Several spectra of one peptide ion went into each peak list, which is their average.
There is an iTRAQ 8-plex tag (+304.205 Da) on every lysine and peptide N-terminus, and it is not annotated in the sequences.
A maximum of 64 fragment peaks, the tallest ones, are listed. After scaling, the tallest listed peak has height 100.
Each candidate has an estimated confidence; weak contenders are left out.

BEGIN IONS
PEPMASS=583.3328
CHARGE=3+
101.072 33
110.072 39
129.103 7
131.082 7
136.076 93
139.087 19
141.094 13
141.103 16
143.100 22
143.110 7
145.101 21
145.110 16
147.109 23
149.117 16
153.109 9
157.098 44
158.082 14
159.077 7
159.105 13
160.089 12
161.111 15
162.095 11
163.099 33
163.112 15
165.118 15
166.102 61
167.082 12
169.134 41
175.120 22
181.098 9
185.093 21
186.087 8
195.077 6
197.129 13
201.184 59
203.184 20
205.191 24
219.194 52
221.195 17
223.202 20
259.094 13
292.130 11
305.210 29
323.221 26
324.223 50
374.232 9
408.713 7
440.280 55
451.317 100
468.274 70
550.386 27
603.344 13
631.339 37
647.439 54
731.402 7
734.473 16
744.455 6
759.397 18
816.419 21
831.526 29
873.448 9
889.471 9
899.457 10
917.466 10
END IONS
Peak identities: 101.072 imm(Q), 136.076 imm(Y), 305.210 tag ion, 324.223 y3^2, 440.280 a1, 451.317 y1, 468.274 b1, 550.386 y2, 603.344 a2, 631.339 b2, 647.439 y3, 731.402 a3, 734.473 y4, 759.397 b3, 816.419 b4, 831.526 y5, 889.471 a5, 899.457 b5-H2O, 917.466 b5
Peptide call: YYQGTPSPVK - 99%
Chemical formula: C67[13C]14H126N18[15N]2O22
Theoretical neutral mass: 1746.9766 Da
Explained intensity: 44%
Cleavages seen: 9 of 9
Residues the ladder does not order: none

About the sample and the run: The sample originates from Escherichia coli. Precursors were fragmented using HCD.